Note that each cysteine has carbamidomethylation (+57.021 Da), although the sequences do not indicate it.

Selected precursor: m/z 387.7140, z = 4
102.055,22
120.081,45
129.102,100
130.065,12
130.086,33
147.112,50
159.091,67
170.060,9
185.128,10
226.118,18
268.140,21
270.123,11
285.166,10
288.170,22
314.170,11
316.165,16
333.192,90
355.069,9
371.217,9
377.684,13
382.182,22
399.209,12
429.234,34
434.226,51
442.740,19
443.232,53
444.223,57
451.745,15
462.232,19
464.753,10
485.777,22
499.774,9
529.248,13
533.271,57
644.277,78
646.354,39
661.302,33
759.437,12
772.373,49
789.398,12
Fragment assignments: 129.102 y_1-H2O, 333.192 y_2, 644.277 b_5-NH3, 159.091 imm W, 533.271 y_4, 444.223 y_3-H2O, 443.232 b_7-NH3^2, 147.112 y_1, 772.373 b_6-NH3, 120.081 imm F, 646.354 y_5, 661.302 b_5, 130.086 y_1-NH3, 382.182 b_3-NH3, 102.055 imm E, 268.140 b_2-NH3, 442.740 b_7-H2O^2, 462.232 y_3, 316.165 y_2-NH3, 451.745 b_7^2, 529.248 b_4-NH3, 789.398 b_6, 759.437 y_6, 399.209 b_3, 314.170 int. LAE, 185.128 int. LA, 285.166 b_2, 499.774 b_8-NH3^2, 371.217 a_3
Match: QRNFDKILAEWK (confidence 0.99)
Modified residues: none
Chemical formula: C71H110N20O19
Theoretical neutral mass: 1546.8256 Da
Error: +0.8 ppm
Backbone bonds with an ion: 9 of 11
Residues the ladder does not order: Q1-R2, F4-D5

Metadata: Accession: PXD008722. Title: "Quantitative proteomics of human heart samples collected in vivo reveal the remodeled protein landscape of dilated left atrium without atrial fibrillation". Source species: Homo sapiens. Experimental condition: material: right atrium biopsy; clinical group: mitral valve regurgitation; fraction: 4. The proteins underwent trypsin digestion. MS2 spectra: HCD, acquired on Q Exactive.